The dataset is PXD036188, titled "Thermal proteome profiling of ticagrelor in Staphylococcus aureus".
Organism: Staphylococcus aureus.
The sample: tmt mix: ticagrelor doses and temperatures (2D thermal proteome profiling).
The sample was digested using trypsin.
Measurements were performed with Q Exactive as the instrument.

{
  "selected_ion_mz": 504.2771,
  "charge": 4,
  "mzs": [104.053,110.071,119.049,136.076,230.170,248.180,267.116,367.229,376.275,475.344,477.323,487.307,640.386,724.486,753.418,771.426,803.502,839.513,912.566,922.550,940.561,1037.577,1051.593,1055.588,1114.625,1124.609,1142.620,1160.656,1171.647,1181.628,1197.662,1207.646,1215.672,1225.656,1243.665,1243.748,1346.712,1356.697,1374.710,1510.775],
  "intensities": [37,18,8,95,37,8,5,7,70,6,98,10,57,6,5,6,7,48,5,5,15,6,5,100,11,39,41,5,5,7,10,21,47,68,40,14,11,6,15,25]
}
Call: [+229.1629]-HK[+229.1629]DTDSTMYTK[+229.1629] (confidence 0.99)
Mods: a TMT 6/10/11-plex tag on the N-terminus, a TMT 6/10/11-plex tag on K2 and a TMT 6/10/11-plex tag on K11 | Molecular formula: C79[13C]12H147N18[15N]3O27S | Error: -0.8 ppm | Explained intensity: 87% | Backbone bonds with an ion: 10 of 10 | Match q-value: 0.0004 | Residues whose order the peaks leave open: none
Ion assignments:
mz,ion
376.275,y1
477.323,y2
640.386,y3
771.426,y4
367.229,b1
724.486,b2
839.513,b3
940.561,b4
1055.588,b5
1142.620,b6
1243.665,b7
1374.710,b8
753.418,y4-H2O
922.550,b4-H2O
1037.577,b5-H2O
1124.609,b6-H2O
1225.656,b7-H2O
1356.697,b8-H2O
912.566,a4
1114.625,a6
1215.672,a7
1346.712,a8
104.053,M immonium
110.071,H immonium
136.076,Y immonium
230.170,whole tag